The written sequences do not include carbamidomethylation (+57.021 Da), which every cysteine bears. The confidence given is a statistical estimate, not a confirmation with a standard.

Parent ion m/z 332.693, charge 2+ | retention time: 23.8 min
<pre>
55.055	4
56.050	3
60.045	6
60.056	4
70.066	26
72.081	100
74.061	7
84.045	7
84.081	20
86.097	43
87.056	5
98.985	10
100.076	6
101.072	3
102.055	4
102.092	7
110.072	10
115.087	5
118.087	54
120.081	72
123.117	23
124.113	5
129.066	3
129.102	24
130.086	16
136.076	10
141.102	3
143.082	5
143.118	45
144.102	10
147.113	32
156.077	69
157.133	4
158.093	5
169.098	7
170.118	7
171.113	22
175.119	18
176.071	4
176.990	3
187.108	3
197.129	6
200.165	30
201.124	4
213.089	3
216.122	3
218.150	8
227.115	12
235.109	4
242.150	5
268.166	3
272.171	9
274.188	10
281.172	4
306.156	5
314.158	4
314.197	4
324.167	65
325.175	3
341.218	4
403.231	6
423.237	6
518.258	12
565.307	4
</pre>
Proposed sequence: VAAVPAH - very high
Mods: none; Monoisotopic mass: 663.3704 Da; Matched intensity: 41%; Cleavages seen: 6 of 6; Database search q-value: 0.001; Neutral mass: 663.371 Da
Assigned peaks:
156.077  y1
227.115  y2
324.167  y3
423.237  y4
565.307  y6
171.113  b2
242.150  b3
341.218  b4
306.156  y3-H2O
143.118  a2
268.166  internal AVP
70.066  P immonium
72.081  V immonium
110.072  H immonium

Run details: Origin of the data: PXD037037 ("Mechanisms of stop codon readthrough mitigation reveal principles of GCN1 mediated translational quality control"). Organisms in this study: Caenorhabditis elegans and Homo sapiens. The proteins had been digested by trypsin. The mass spectrometer used was Q Exactive HF, with HCD as the fragmentation method.